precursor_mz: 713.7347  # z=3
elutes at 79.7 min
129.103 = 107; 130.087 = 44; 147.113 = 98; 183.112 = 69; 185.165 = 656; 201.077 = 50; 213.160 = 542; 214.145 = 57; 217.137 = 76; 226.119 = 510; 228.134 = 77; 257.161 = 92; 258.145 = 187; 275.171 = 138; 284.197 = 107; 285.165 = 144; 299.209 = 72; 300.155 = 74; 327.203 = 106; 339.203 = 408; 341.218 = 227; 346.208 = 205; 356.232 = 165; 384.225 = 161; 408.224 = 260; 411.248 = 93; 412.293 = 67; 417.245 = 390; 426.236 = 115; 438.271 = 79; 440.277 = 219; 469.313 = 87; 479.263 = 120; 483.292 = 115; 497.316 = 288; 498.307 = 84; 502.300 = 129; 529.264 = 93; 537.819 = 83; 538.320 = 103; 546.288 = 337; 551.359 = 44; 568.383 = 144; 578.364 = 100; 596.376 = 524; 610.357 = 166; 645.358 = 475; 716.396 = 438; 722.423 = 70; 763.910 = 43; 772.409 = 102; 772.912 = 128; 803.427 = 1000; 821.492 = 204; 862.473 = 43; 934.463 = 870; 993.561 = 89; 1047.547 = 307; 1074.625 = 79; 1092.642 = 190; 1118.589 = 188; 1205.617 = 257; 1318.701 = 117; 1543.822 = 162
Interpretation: IVAGVGVPQLSAIMSAVEAAQK 99%
Modified residues: none | Chemical formula: C94H163N25O29S | Share of listed intensity explained: 79% | Bond coverage: 17 of 21 | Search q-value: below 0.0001 | Source protein: Inosine-5'-monophosphate dehydrogenase (guaB, Q577G1) | Species: Brucella abortus | Residues whose order the peaks leave open: I1-V2, V5-V7, P8-Q9
Fragment assignments:
y8	803.427
y9	934.463
a2	185.165
b2	213.160
b7	596.376
PQ internal	226.119
y6	645.358
y7	716.396
PQL internal	339.203
y4	417.245
y5	546.288
y10	1047.547
y12	1205.617
b4	341.218
y3	346.208
b9	821.492
b12	1092.642
y11	1118.589
y2-NH3	258.145
PQLSAI internal	610.357
y15	1543.822
a7	568.383
y2	275.171
y15^2 iso1	772.912
y13	1318.701
PQLS internal	426.236
y1-H2O	129.103
b3	284.197
VAGV internal	327.203
y15^2	772.409
b7-H2O	578.364
y1	147.113
y5-NH3	529.264
y2-H2O	257.161
b12-H2O	1074.625
VPQL internal	438.271
VAG internal	228.134
AVE internal	300.155
y1-NH3	130.087

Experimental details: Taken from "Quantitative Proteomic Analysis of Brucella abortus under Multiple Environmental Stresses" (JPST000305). Species of origin: Brucella abortus. The sample: strain: 104-M; material: cells. Proteins were subjected to digestion with trypsin. The instrument used was Q Exactive.